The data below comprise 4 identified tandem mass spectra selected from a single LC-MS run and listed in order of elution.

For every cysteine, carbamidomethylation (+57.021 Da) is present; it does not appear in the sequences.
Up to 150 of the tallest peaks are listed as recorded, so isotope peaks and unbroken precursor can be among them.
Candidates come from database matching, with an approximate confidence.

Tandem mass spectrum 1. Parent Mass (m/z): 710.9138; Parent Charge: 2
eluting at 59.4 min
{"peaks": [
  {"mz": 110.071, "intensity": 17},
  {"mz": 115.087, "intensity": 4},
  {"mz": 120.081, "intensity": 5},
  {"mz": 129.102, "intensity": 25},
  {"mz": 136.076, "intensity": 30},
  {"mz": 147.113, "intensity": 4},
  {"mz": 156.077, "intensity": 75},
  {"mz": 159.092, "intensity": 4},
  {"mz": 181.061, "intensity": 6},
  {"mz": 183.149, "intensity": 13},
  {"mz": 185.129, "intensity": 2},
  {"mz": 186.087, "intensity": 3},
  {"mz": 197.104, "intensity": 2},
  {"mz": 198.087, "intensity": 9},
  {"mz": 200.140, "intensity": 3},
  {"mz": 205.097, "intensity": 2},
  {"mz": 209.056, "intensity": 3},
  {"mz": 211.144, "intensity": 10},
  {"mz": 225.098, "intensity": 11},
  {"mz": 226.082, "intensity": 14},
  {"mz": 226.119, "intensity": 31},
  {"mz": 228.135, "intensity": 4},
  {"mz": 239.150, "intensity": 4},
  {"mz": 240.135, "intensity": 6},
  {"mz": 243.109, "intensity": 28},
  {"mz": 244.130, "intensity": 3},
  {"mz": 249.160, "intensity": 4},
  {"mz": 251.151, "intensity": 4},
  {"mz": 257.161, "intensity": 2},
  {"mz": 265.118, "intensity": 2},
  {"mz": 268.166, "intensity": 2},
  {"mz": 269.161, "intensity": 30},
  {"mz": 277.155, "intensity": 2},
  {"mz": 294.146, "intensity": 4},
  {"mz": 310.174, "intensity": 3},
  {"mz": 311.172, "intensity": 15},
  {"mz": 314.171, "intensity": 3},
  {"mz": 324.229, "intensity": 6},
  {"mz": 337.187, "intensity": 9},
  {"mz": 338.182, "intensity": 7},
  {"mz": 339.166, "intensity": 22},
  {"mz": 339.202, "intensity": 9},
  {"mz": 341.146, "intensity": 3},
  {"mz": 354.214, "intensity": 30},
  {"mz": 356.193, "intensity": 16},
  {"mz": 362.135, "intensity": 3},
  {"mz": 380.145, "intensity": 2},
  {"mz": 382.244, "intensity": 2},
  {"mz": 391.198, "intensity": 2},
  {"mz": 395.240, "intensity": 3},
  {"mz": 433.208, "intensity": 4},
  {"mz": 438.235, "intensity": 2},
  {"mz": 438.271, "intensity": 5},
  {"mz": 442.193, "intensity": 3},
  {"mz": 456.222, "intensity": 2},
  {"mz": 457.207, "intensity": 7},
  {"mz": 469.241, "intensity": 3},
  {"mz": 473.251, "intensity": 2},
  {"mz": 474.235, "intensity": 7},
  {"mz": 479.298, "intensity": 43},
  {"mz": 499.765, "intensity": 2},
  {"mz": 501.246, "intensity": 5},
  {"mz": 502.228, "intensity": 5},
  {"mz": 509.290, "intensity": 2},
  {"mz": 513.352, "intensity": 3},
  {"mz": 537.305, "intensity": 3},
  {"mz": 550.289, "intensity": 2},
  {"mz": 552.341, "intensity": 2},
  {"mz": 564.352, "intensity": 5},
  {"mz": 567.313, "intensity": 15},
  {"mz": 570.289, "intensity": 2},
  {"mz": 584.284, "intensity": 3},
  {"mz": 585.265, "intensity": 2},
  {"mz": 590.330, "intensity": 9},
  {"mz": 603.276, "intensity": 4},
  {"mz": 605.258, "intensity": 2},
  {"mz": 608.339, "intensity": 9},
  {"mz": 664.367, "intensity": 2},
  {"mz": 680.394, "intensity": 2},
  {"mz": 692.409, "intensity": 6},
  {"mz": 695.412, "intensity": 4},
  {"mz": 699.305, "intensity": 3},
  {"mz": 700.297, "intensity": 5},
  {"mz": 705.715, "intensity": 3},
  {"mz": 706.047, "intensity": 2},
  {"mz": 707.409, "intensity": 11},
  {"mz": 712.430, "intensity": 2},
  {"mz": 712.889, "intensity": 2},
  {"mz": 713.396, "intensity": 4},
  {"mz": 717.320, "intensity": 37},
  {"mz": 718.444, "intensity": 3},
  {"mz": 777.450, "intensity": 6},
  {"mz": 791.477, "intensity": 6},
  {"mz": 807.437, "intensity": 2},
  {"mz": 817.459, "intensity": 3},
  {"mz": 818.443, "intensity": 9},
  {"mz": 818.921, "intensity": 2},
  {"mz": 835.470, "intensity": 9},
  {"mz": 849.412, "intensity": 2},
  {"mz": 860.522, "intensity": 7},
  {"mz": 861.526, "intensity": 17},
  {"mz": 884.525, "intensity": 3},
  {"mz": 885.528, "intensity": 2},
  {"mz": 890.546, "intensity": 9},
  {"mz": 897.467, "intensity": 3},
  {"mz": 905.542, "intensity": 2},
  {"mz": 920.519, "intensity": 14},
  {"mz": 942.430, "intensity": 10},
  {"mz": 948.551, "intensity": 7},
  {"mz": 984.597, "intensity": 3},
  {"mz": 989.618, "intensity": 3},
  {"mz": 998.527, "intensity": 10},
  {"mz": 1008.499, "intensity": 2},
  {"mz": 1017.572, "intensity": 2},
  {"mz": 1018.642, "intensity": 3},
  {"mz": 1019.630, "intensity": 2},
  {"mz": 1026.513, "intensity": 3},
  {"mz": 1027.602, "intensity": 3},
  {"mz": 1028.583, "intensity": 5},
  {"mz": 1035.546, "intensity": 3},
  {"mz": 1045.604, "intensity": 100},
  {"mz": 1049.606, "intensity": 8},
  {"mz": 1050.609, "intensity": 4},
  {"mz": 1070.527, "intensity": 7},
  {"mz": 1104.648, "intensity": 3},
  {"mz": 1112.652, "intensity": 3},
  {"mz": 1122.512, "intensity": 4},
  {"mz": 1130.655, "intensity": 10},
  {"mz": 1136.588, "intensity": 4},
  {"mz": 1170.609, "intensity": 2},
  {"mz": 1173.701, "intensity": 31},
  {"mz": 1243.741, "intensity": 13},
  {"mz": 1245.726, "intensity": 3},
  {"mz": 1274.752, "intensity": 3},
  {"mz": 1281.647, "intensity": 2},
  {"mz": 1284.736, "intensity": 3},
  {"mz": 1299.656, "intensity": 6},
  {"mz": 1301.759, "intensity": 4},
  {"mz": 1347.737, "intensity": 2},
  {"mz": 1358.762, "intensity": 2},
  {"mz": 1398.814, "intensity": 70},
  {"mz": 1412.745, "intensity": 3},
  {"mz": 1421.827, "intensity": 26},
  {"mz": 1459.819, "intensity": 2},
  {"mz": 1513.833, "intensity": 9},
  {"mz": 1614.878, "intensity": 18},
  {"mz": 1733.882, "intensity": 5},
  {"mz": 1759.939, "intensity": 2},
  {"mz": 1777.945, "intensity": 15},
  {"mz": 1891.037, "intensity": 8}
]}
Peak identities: 147.113 (y1); 310.174 (y2); 438.235 (y3); 537.305 (y4); 860.522 (y7); 205.097 (b2); 433.208 (b4); 884.525 (b8); 129.102 (y1-H2O); 120.081 (F immonium); 136.076 (Y immonium); 885.528 (b8 M+1)
Proposed peptide: FGLDKPLIVQYK
Probability correct: 90%
Elemental formula: C69H109N15O17; Error: +0.3 ppm; Bonds covered: 7 of 11; Precursor neutral mass: 1419.813 Da

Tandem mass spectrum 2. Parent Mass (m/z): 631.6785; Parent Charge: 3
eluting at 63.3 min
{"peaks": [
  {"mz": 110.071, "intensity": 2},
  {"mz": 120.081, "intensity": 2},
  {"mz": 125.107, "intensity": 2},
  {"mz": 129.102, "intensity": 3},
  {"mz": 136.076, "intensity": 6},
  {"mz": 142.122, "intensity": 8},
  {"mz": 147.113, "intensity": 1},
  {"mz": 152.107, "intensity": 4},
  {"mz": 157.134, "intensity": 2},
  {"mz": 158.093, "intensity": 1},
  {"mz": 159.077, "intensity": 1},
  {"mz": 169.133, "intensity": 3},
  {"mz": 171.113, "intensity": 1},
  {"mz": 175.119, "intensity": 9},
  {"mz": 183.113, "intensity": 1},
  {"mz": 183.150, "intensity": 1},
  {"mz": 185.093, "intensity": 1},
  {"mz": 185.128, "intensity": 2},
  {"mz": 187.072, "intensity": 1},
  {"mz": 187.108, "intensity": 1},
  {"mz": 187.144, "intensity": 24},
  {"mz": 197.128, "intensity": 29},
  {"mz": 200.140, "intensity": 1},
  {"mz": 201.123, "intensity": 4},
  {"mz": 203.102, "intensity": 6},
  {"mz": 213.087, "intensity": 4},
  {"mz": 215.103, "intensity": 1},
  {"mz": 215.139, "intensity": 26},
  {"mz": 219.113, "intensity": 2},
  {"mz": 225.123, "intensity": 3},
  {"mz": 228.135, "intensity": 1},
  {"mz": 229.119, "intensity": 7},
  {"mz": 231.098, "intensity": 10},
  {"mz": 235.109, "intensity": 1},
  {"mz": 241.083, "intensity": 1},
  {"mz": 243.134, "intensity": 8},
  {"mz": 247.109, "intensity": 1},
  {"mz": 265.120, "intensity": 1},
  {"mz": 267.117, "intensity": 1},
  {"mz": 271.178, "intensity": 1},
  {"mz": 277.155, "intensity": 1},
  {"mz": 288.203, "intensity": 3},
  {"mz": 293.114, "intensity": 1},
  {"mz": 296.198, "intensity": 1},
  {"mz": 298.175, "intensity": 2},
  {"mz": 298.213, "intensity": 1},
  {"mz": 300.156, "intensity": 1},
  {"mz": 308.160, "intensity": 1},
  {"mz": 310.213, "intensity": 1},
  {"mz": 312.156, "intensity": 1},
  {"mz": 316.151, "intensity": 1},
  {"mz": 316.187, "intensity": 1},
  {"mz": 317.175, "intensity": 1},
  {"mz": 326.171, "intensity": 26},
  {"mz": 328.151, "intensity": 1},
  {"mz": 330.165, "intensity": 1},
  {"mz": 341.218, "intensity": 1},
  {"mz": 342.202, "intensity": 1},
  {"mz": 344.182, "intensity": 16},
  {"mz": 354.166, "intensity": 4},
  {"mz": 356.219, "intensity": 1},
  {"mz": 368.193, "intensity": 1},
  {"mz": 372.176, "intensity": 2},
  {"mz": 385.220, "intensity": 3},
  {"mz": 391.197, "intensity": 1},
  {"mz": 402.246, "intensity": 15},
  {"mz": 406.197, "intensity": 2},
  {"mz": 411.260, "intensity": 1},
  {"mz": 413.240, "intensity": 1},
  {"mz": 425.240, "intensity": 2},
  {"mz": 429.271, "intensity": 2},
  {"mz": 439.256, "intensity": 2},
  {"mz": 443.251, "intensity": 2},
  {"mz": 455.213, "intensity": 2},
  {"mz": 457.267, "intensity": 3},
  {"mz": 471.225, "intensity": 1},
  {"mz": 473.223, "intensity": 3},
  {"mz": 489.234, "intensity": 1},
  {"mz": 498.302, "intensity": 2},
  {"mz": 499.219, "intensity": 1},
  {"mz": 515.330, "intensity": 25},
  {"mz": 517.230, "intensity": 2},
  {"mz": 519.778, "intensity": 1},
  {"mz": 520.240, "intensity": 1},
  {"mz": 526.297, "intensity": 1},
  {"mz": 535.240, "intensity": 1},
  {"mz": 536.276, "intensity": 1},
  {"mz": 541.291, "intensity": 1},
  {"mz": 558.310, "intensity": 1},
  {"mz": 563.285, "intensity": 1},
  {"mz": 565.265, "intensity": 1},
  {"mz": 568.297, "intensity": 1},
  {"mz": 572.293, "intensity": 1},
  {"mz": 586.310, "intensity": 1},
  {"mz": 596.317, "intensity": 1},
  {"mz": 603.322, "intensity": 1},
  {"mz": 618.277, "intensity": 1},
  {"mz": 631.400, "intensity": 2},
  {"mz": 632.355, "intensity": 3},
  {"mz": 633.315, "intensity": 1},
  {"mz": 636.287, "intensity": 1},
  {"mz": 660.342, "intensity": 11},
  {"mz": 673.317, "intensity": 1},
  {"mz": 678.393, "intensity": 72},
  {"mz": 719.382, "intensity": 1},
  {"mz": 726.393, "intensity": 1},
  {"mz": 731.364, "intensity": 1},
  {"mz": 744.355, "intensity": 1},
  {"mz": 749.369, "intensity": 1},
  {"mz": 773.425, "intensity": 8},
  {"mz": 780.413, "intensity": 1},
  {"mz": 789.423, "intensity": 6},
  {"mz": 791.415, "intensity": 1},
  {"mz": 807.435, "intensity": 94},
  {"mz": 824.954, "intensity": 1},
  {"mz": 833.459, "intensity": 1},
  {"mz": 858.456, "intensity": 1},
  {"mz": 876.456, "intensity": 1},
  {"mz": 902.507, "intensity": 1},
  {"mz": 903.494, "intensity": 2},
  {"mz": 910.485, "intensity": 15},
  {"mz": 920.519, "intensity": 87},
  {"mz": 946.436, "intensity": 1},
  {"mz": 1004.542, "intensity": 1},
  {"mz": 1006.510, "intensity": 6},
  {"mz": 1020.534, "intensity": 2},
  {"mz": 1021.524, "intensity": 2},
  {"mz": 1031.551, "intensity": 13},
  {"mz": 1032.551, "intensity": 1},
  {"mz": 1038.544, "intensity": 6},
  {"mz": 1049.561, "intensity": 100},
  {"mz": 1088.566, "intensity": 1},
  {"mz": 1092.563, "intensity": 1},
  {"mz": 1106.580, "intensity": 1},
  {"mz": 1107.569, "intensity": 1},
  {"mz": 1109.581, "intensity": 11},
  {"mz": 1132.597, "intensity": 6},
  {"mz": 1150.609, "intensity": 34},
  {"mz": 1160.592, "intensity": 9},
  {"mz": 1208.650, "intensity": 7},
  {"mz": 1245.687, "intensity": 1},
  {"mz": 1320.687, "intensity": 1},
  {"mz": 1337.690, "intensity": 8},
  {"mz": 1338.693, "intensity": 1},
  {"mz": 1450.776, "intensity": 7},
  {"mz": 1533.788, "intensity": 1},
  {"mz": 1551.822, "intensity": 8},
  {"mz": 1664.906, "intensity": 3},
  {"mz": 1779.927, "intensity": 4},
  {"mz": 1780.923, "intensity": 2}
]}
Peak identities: 175.119 (y1); 603.322 (y5); 660.342 (y6); 773.425 (y7); 910.485 (y8); 1038.544 (y9); 519.778 (y9 2+); 1109.581 (y10); 1208.650 (y11); 1337.690 (y12); 1450.776 (y13); 1551.822 (y14); 1664.906 (y15); 1779.927 (y16); 229.119 (b2); 342.202 (b3); 443.251 (b4); 158.093 (y1-NH3); 1020.534 (y9-H2O); 1021.524 (y9-NH3); 1092.563 (y10-NH3); 596.317 (y11-NH3 2+); 425.240 (b4-H2O); 201.123 (a2); 110.071 (H immonium); 1338.693 (y12 M+1); 1780.923 (y16 M+1)
Proposed peptide: IDLTLEVAQHLGNNTVR
Probability correct: 90%
Elemental formula: C81H137N25O27; Error: +1.1 ppm; Bonds covered: 13 of 16; Precursor neutral mass: 1892.014 Da
Likely interfering peptide: LTELEYLNLR, charge 2, m/z 632.35; its peaks: 215.139 (b2); 288.203 (y2); 344.182 (b3); 402.246 (y3); 457.267 (b4); 515.330 (y4); 586.310 (b5); 678.393 (y5); 749.369 (b6); 807.435 (y6); 920.519 (y7); 1049.561 (y8); 1150.609 (y9)

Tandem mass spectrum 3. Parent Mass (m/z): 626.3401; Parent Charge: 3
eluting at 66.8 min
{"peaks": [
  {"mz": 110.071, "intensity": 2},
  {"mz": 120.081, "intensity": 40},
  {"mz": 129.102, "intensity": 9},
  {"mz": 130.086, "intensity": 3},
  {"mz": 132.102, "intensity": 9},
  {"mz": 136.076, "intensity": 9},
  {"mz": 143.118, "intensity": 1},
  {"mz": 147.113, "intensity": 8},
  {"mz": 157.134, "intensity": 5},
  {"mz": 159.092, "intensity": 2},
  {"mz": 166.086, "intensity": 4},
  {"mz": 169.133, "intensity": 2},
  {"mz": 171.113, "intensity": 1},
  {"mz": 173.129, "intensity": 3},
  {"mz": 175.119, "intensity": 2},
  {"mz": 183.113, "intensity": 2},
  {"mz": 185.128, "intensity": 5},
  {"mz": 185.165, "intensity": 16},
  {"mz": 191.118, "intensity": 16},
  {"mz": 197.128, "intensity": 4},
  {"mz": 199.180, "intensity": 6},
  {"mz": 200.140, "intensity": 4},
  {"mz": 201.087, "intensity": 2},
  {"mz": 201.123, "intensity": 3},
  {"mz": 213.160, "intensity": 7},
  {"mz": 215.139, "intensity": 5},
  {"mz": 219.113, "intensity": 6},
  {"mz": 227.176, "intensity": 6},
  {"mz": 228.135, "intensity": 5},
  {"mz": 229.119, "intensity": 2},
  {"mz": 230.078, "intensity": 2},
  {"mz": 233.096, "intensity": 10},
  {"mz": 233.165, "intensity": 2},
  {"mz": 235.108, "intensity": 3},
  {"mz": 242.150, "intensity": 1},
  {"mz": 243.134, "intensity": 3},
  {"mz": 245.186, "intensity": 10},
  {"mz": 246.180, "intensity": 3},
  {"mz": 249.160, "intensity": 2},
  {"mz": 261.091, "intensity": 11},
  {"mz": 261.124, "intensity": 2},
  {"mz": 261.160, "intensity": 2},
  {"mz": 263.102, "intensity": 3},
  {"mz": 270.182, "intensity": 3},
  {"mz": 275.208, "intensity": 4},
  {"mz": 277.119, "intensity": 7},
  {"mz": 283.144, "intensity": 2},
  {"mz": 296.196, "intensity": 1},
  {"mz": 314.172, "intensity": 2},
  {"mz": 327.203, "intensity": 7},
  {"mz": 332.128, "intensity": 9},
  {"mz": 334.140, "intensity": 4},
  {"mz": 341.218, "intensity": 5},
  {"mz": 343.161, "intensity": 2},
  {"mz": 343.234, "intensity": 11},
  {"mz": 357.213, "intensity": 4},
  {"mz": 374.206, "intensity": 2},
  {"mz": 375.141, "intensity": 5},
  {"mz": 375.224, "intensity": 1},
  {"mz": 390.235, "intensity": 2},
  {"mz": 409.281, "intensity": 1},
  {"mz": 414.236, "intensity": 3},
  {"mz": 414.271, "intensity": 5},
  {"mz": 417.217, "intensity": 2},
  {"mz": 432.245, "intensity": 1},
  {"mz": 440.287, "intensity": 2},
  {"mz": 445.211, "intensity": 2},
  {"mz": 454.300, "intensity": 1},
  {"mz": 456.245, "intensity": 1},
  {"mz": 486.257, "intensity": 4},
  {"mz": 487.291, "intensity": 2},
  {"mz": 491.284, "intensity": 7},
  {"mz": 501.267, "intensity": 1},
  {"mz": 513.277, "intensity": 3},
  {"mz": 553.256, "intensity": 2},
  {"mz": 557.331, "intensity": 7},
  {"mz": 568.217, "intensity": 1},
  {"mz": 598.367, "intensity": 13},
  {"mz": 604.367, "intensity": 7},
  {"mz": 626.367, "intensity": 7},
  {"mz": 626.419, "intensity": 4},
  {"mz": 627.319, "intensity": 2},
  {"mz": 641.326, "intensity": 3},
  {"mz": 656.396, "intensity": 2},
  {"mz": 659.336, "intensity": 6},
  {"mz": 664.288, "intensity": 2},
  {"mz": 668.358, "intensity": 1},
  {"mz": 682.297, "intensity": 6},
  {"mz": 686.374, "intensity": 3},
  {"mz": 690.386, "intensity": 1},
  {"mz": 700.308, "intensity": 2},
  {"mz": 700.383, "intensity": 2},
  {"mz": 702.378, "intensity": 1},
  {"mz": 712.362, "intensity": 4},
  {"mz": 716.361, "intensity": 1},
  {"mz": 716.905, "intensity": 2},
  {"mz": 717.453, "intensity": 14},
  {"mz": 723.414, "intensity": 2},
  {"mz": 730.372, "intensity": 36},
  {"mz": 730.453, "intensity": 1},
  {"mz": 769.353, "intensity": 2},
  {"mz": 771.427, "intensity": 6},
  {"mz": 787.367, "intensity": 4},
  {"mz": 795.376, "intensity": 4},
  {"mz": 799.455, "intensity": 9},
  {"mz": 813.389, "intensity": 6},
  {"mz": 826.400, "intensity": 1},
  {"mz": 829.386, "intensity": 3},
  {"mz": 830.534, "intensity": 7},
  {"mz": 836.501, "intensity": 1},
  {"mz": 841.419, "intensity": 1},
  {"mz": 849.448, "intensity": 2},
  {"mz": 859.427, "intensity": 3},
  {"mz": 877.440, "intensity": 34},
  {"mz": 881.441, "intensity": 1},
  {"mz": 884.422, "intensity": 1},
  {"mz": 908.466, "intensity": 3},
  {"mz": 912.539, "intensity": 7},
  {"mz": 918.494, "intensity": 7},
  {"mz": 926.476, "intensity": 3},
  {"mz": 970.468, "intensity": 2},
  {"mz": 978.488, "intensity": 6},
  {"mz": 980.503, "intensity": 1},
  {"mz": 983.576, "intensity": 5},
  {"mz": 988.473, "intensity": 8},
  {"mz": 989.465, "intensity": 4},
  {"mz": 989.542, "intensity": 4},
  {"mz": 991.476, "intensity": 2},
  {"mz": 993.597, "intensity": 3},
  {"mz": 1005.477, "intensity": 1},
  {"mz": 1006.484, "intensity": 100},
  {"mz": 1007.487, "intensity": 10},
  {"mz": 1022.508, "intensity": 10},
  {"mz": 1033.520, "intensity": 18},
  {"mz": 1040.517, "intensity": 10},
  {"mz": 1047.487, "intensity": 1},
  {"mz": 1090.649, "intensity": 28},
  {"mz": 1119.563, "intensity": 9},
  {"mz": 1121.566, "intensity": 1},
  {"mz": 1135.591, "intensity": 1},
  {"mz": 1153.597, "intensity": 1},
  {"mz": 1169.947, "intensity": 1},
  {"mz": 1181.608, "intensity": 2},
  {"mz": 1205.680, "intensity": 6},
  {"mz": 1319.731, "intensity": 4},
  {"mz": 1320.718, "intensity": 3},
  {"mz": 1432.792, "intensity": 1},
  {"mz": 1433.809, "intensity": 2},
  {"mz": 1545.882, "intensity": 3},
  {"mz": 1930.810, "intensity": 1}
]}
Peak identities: 147.113 (y1); 275.208 (y2); 390.235 (y3); 491.284 (y4); 604.367 (y5); 717.453 (y6); 830.534 (y7); 993.597 (y8); 1090.649 (y9); 1205.680 (y10); 1319.731 (y11); 716.905 (y12 2+); 1545.882 (y13); 261.091 (b2); 332.128 (b3); 445.211 (b4); 787.367 (b7); 884.422 (b8); 1047.487 (b9); 129.102 (y1-H2O); 130.086 (y1-NH3); 769.353 (b7-H2O); 233.096 (a2); 417.217 (a4); 136.076 (Y immonium)
Proposed peptide: MEAILNDPYILITDKK
Probability correct: 99%
Elemental formula: C85H141N19O26S; Error: -1.7 ppm; Bonds covered: 14 of 15; Precursor neutral mass: 1875.998 Da
Likely interfering peptide: VGLAILEPEIAK, charge 2, m/z 626.88; its peaks: 270.182 (b3); 341.218 (b4); 454.300 (b5); 557.331 (y5); 686.374 (y6); 799.455 (y7); 912.539 (y8); 983.576 (y9)

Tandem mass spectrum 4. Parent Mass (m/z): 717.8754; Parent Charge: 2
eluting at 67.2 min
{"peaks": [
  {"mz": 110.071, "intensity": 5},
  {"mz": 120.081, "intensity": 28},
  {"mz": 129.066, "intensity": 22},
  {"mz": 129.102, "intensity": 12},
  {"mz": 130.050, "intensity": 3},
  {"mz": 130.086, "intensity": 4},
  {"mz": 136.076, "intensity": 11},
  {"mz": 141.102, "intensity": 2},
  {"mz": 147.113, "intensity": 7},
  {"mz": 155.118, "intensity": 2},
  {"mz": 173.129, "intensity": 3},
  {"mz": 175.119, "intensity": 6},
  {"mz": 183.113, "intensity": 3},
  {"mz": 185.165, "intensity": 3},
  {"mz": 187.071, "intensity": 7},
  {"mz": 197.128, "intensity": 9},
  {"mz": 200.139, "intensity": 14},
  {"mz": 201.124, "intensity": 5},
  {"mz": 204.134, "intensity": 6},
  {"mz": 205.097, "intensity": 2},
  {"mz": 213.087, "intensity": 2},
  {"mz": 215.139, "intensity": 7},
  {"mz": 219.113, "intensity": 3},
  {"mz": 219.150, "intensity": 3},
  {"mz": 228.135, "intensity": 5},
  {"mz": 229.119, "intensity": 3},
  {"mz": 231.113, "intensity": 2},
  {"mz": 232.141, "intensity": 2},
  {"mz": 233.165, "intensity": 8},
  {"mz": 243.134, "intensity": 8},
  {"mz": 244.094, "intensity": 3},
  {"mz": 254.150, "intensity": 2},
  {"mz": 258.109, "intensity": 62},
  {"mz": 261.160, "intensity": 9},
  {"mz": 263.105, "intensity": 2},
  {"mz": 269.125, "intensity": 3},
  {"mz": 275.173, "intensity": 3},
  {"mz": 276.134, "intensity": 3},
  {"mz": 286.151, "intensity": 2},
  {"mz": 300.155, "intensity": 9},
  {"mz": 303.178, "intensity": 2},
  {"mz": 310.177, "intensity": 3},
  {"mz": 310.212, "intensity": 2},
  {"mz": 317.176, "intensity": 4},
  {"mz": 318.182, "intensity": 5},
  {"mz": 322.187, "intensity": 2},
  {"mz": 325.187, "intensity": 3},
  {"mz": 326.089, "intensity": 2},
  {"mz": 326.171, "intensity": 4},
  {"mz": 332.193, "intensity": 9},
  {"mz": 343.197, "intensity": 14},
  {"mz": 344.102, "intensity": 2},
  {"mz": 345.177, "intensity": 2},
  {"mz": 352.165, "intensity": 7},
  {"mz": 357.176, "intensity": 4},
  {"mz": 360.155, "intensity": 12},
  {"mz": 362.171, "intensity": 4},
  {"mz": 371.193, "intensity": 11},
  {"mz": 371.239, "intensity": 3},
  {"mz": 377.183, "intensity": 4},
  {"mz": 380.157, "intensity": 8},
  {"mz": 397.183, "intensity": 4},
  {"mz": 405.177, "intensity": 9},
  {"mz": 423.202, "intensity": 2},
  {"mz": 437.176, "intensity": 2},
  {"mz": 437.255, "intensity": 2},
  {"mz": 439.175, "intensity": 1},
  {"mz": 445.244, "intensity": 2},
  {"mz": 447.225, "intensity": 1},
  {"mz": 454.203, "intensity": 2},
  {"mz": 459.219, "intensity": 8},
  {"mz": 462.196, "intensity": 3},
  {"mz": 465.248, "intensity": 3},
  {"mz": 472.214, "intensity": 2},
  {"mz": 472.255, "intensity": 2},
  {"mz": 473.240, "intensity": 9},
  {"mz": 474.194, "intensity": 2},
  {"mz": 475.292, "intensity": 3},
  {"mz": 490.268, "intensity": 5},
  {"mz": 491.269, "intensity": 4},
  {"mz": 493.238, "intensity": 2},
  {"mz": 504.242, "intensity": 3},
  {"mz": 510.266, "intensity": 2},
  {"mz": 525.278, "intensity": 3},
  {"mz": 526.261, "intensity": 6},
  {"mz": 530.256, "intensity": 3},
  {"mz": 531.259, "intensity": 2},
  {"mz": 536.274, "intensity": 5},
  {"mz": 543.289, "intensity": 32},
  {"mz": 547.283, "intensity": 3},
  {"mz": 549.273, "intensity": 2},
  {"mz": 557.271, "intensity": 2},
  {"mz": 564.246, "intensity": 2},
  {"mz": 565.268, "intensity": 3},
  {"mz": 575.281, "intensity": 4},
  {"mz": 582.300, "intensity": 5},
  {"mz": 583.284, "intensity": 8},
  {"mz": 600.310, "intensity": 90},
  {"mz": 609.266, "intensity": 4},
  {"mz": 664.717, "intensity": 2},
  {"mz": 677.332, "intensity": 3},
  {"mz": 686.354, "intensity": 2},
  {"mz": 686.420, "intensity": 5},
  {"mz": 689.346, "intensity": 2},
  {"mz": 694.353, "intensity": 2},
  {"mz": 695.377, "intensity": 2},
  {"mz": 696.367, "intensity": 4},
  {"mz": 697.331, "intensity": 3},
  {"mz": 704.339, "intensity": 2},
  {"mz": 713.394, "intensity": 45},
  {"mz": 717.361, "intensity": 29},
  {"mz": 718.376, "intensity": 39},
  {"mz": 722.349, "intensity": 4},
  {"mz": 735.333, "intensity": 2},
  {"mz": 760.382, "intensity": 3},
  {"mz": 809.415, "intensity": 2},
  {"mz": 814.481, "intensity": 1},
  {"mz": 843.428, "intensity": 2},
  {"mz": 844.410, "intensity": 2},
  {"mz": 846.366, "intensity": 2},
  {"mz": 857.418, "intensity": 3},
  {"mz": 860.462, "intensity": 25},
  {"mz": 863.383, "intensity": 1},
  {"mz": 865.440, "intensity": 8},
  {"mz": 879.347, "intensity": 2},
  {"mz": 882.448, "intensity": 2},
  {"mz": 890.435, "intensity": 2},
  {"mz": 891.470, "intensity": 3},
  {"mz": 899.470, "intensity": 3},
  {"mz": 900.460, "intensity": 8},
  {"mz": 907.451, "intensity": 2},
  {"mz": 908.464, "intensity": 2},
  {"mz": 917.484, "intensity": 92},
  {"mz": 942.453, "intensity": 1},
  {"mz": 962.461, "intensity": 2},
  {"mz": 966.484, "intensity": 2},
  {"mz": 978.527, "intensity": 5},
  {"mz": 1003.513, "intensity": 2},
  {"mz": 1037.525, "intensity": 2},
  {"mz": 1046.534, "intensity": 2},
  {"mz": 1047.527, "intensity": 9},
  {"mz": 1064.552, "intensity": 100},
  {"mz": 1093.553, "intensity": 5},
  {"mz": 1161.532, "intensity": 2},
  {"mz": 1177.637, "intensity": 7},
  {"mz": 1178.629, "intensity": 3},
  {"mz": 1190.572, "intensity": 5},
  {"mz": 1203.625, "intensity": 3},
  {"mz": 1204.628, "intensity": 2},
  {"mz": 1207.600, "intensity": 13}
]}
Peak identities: 147.113 (y1); 204.134 (y2); 275.173 (y3); 332.193 (y4); 543.289 (y6); 600.310 (y7); 713.394 (y8); 860.462 (y9); 917.484 (y10); 1064.552 (y11); 1177.637 (y12); 129.066 (b2); 258.109 (b3); 371.193 (b4); 575.281 (b6); 722.349 (b7); 129.102 (y1-H2O); 130.086 (y1-NH3); 526.261 (y6-NH3); 583.284 (y7-NH3); 696.367 (y8-NH3); 843.428 (y9-NH3); 900.460 (y10-NH3); 1047.527 (y11-NH3); 557.271 (b6-H2O); 704.339 (b7-H2O); 343.197 (a4); 694.353 (a7); 187.071 (internal-GE); 205.097 (internal-FG); 215.139 (internal-EI-CO); 233.165 (internal-IF-CO); 243.134 (internal-EI); 261.160 (internal-IF); 269.125 (internal-GPN); 300.155 (internal-GEI); 318.182 (internal-IFG); 352.165 (internal-FGF); 397.183 (internal-PNGAG); 447.225 (internal-GEIF); 465.248 (internal-IFGF); 120.081 (F immonium)
Proposed peptide: AGEIFGFLGPNGAGK
Probability correct: 99%
Elemental formula: C66H99N17O19; Error: +4.1 ppm; Bonds covered: 12 of 14; Precursor neutral mass: 1433.736 Da

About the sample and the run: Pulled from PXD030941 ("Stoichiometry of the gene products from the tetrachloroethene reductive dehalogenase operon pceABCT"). Cell-free extracts and soluble and membrane fractions from cultures grown on H2 with tetrachloroethene were analysed by discovery shotgun proteomics. These runs guided peptide selection for a targeted, heavy-peptide quantification. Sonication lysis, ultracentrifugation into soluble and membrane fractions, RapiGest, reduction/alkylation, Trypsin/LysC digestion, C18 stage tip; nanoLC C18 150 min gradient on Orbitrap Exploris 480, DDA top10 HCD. Protease used: trypsin. Instrument: Orbitrap Exploris 480.